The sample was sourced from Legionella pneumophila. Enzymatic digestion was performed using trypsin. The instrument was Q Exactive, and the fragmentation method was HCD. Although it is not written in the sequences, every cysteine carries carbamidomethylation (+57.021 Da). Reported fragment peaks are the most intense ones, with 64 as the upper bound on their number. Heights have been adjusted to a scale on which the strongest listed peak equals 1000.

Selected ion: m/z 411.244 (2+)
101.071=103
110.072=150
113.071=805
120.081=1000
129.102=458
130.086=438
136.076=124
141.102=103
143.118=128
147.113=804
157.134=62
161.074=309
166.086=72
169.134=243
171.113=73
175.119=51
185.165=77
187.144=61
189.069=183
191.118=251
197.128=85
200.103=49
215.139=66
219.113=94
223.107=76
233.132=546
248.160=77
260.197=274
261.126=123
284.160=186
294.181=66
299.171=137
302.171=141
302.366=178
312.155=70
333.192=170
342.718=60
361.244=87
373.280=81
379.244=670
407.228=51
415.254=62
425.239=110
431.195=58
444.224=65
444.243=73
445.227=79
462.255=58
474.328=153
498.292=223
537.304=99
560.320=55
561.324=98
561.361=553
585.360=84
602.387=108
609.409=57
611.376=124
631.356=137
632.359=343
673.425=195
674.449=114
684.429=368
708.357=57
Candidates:
#1 M(+15.99)LSTLIK: 0.99
PTMs: oxidation on M1 | Chemical formula: C36H68N8O11S | Monoisotopic mass: 820.4728 Da | Cleavages seen: 6 of 6 | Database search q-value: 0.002 | Source protein: Protein translocase subunit SecA (secA, Q5ZVH7) | Position in protein: 1-7 | Neutral mass: 820.473 Da
Identified fragments: 147.113 = y1 | 379.244 = parent-CH4SO++ | 561.361 = y5 | 233.132 = a2 | 129.102 = y1-H2O | 130.086 = y1-NH3 | 260.197 = y2 | 498.292 = b5-CH4SO | 284.160 = b3-CH4SO | 474.328 = y4 | 302.171 = LST internal | 611.376 = b6-CH4SO | 261.126 = b2 | 674.449 = y6 | 197.128 = b2-CH4SO | 373.280 = y3 | 415.254 = LSTL internal | 431.195 = b4-H2O